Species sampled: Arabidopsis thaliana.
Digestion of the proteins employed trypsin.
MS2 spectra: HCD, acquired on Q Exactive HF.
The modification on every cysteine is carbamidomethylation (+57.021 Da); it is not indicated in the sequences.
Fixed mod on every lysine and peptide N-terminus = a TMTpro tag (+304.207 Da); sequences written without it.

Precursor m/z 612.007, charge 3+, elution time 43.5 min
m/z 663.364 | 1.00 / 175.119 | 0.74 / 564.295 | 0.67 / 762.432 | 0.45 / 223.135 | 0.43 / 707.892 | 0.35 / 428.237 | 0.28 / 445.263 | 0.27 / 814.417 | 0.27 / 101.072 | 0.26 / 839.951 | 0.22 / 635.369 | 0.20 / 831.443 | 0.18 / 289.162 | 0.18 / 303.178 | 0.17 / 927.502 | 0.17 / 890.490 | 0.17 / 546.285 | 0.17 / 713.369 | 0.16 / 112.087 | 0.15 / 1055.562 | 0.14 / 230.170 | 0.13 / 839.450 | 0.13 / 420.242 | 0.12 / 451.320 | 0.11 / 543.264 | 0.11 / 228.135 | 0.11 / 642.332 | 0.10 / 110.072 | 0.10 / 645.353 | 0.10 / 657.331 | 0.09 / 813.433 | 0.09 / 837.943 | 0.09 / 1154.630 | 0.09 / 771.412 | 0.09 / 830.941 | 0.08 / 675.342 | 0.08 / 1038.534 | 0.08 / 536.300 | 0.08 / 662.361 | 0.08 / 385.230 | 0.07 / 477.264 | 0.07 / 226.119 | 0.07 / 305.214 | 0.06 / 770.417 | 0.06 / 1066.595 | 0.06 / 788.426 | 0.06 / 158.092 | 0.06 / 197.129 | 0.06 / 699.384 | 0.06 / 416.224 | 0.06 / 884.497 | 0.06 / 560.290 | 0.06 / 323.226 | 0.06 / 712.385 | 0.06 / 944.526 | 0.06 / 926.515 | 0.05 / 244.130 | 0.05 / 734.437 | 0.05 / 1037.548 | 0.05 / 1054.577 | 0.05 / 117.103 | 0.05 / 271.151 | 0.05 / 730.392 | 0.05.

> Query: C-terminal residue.
It is arginine (R).

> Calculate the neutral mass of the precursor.
1832.999 Da, found by subtracting 1.00728 from the m/z and multiplying the difference by 3.

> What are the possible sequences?
DGSVVQLTAVDNRR
Conf.: very strong

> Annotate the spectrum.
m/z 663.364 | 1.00 b4 / 175.119 | 0.74 y1 / 564.295 | 0.67 b3 / 762.432 | 0.45 b5 / 223.135 | 0.43 y3(2+) / 707.892 | 0.35 y13(2+) / 428.237 | 0.28 y3-NH3 / 445.263 | 0.27 y3 / 814.417 | 0.27 y7-NH3 / 101.072 | 0.26 Imm-Q / 839.951 | 0.22 ? / 635.369 | 0.20 a4 / 831.443 | 0.18 y7 / 289.162 | 0.18 ? / 303.178 | 0.17 ? / 927.502 | 0.17 y8-NH3 / 890.490 | 0.17 b6 / 546.285 | 0.17 b3-H2O / 713.369 | 0.16 y6-NH3 / 112.087 | 0.15 Imm-R-NH3 / 1055.562 | 0.14 y9-NH3 / 230.170 | 0.13 ? / 839.450 | 0.13 ? / 420.242 | 0.12 b1 / 451.320 | 0.11 ? / 543.264 | 0.11 y4-NH3 / 228.135 | 0.11 VQ internal / 642.332 | 0.10 y5-NH3 / 110.072 | 0.10 ? / 645.353 | 0.10 b4-H2O / 657.331 | 0.09 ? / 813.433 | 0.09 y7-H2O / 837.943 | 0.09 ? / 1154.630 | 0.09 y10-NH3 / 771.412 | 0.09 ? / 830.941 | 0.08 ? / 675.342 | 0.08 ? / 1038.534 | 0.08 ? / 536.300 | 0.08 a3 / 662.361 | 0.08 ? / 385.230 | 0.07 ? / 477.264 | 0.07 b2 / 226.119 | 0.07 GSV-H2O internal / 305.214 | 0.06 cleaved tag / 770.417 | 0.06 ? / 1066.595 | 0.06 ? / 788.426 | 0.06 ? / 158.092 | 0.06 y1-NH3 / 197.129 | 0.06 ? / 699.384 | 0.06 y13-NH3(2+) / 416.224 | 0.06 y7(2+) / 884.497 | 0.06 ? / 560.290 | 0.06 y4 / 323.226 | 0.06 ? / 712.385 | 0.06 y6-H2O / 944.526 | 0.06 y8 / 926.515 | 0.05 y8-H2O / 244.130 | 0.05 GSV internal / 734.437 | 0.05 a5 / 1037.548 | 0.05 ? / 1054.577 | 0.05 y9-H2O / 117.103 | 0.05 ? / 271.151 | 0.05 NR internal / 730.392 | 0.05 y6.

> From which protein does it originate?
ATP-dependent zinc metalloprotease FTSH 1, chloroplastic (FTSH1, Q39102), residues 156 to 169; the same sequence is also encoded elsewhere (other genes: 1).

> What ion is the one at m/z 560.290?
The annotation at m/z 560.290 is y4, which stands for the last 4 residues (DNRR), charge 1+.